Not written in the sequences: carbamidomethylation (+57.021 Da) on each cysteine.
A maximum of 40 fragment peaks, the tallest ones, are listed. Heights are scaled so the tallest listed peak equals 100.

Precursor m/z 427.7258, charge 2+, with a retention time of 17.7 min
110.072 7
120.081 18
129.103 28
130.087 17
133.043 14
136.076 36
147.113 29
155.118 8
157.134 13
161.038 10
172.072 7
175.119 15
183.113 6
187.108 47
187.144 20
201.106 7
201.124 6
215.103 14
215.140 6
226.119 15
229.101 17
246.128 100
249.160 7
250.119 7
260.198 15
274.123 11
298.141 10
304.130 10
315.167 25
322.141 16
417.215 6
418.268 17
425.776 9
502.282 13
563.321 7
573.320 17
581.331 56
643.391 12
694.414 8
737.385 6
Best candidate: CIYGTIK
ID confidence: very high
PTMs: only the fixed ones
Chemical formula: C38H63N9O11S
Precursor error: +0.3 ppm
Explained intensity: 57%
Backbone bonds with an ion: 5 of 6
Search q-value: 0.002
Order not fixed by the main ion series: G4-T5
Fragment matches: {"246.128": "a2", "581.331": "y5", "136.076": "immonium Y", "147.113": "y1", "129.103": "y1-H2O", "187.144": "internal TI-CO", "130.087": "y1-NH3", "418.268": "y4", "322.141": "internal YGT", "260.198": "y2", "133.043": "a1", "274.123": "b2", "304.130": "internal YGT-H2O", "694.414": "y6", "563.321": "y5-H2O", "201.124": "y4-NH3^2", "215.140": "internal TI"}

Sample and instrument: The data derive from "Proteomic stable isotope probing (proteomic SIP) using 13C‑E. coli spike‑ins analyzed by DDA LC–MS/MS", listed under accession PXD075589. Conditions of this sample: organism: mouse gut microbiome with Escherichia coli spike-in; material: feces peptides spiked with E. coli peptides; treatment: 13C-labeled E. coli peptide spike-in; dose: 2 atom% 13C. Proteolytic enzyme: trypsin. Recorded with HCD fragmentation (instrument: Orbitrap Fusion).